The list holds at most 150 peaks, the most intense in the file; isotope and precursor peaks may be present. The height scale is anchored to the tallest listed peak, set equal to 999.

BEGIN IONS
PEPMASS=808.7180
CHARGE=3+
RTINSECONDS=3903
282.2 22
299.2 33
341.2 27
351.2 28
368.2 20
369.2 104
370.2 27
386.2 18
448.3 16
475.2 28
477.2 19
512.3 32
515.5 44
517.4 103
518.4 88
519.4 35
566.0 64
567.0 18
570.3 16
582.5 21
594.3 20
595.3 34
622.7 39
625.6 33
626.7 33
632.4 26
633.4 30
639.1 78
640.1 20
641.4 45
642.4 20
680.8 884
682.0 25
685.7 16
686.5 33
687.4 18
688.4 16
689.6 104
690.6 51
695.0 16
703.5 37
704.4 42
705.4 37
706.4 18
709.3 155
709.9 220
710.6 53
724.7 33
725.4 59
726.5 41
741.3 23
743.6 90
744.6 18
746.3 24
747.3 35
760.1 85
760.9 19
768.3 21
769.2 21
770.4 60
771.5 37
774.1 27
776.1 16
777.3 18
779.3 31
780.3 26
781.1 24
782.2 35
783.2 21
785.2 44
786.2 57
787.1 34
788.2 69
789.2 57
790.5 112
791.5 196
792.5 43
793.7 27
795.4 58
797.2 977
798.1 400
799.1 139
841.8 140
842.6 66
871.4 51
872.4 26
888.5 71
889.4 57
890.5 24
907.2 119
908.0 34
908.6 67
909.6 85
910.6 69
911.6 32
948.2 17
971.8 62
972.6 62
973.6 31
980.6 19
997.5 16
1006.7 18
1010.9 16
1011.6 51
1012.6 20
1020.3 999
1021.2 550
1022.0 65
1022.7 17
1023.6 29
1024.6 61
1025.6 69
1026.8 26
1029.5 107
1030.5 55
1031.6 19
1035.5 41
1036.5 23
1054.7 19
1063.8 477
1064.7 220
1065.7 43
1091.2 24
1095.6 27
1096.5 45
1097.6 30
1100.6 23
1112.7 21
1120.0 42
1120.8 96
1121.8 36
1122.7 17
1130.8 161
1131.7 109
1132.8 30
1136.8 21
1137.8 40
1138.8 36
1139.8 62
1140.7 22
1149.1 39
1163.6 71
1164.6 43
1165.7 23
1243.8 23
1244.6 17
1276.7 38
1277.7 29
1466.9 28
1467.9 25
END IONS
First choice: QGISPEMYFQLTGTTEEDLHK - 99%
Molecular formula: C106H162N26O37S
Monoisotopic mass: 2423.1315 Da
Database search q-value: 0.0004
Order not shown by the fragments: Q1-I3, P5-E6, F9-Q10, G13-K21
Peak assignments:
y17^3+ 680.8
b12-18^2+ 689.6
b7 743.6
b7 M+1 744.6
y13^2+ 760.1
y14^2+ 841.8
y15^2+ 907.2
y17^2+ 1020.3
y9 1029.5
y9 M+1 1030.5
y18^2+ 1063.8
y10 1130.8
y10 M+1 1131.7
y11 1243.8
y11 M+1 1244.6

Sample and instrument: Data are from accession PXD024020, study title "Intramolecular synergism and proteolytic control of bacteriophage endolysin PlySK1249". Species listed for the study: Streptococcus agalactiae FSL S3-026 and Streptococcus dysgalactiae subsp. equisimilis SK1249. Peptidoglycan digests were filtered (5 kDa) and C18-desalted; gel bands and FASP-digested fractions were trypsin-digested. Nano-LC C18 reversed phase, data-dependent HCD on Q Exactive Plus or Orbitrap Fusion. Protease: trypsin. Fragments were measured at unit resolution, so match them within 0.5 m/z.